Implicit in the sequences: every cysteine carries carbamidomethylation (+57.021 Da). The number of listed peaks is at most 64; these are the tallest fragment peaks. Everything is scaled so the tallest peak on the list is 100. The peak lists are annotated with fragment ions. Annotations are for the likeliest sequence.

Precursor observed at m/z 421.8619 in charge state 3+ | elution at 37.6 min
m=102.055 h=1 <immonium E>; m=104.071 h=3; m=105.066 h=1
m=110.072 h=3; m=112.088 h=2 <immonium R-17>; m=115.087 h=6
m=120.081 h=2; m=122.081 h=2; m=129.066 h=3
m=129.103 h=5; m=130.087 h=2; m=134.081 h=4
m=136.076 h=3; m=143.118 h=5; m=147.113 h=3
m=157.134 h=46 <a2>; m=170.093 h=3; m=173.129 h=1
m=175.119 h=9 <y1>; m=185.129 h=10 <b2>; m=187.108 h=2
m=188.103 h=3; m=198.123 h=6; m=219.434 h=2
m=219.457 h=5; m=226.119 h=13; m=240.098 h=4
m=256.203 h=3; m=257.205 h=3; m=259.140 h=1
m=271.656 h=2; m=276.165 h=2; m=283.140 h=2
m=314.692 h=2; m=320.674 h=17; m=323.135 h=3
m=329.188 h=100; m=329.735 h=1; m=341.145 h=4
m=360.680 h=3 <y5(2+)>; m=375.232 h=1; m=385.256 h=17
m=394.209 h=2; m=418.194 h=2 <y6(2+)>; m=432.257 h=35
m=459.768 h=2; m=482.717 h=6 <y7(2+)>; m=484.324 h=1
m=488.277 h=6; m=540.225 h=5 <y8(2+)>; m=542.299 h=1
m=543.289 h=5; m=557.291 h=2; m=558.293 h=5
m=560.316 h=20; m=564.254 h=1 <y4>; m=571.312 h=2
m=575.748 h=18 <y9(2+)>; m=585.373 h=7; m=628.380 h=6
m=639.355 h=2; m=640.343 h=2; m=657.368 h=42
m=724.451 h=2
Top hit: IADEDRGNW[+31.9898]R
Certainty: 70%

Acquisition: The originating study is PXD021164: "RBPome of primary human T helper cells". Derived from Homo sapiens. Recorded for this sample: material: induced regulatory CD4+ T cells; treatment: UV crosslinking; extract: oligo-dT RNA interactome capture eluate, RNase treated. Proteins were cut into peptides with trypsin. Acquisition: HCD on Q Exactive HF.